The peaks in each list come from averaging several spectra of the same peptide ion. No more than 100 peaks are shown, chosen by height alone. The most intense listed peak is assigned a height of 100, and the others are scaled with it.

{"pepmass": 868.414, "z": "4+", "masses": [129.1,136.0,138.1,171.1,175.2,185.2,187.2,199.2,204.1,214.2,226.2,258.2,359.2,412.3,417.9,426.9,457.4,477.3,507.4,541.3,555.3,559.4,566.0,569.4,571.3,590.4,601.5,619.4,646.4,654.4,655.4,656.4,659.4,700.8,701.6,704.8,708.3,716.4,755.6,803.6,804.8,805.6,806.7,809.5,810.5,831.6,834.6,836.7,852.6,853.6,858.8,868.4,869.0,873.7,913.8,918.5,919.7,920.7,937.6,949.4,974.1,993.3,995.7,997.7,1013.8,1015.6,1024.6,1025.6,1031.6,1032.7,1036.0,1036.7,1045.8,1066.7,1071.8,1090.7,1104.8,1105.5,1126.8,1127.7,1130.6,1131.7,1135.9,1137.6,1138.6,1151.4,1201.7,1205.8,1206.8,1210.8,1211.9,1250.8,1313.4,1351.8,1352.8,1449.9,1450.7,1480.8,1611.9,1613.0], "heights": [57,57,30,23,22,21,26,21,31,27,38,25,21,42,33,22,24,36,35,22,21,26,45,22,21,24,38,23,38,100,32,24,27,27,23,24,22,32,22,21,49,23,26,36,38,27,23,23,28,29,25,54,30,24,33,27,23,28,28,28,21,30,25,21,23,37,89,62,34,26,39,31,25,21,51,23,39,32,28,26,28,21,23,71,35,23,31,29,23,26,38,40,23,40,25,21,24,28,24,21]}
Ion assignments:
- 412.3: y3 +HQK
- 559.4: y4 +F
- 646.4: y5 +S
- 809.5: y6 +Y
- 937.6: y7 +Q
- 1024.6: y8 +S
- 1137.6: y9 +L
- 569.4: y9 2+
- 1250.8: y10 +L
- 1351.8: y11 +T
- 1480.8: y12 +E
- 1611.9: y13 +M
- 806.7: y13 2+
- 913.8: y15 2+ +TL
- 949.4: y16 2+ +A
- 1036.0: y18 2+ +SS
- 1071.8: y19 2+ +A
- 1135.9: y20 2+ +Q
- 1031.6: y27 3+
- 185.2: b2 +LA
- 507.4: b5 +HGQ
- 654.4: b6 +M[Oxidation]
- 852.6: b8 +PT
- 426.9: b8 2+
- 1015.6: b9 +Y
- 1130.6: b10 +D
- 566.0: b10 2+
- 1201.7: b11 +A
- 601.5: b11 2+
- 700.8: b13 2+ +QA
- 258.2: y2-NH3
- 1126.8: y20-H2O 2+
- 834.6: b8-H2O
- 655.4: b6 isotope
- 1025.6: y8 isotope
- 1131.7: b10 isotope
- 1138.6: y9 isotope
- 1352.8: y11 isotope
- 1613.0: y13 isotope
Possible peptides:
1. LAHGQM[Oxidation]PTYDAQASSATLMETLLSQYSFHQK (very high)
Matched intensity: 45% | Cleavages seen: 23 of 30

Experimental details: This sample is of Zea mays origin. Fragmented by HCD. Fragments were measured at unit resolution, so match them within 0.5 m/z.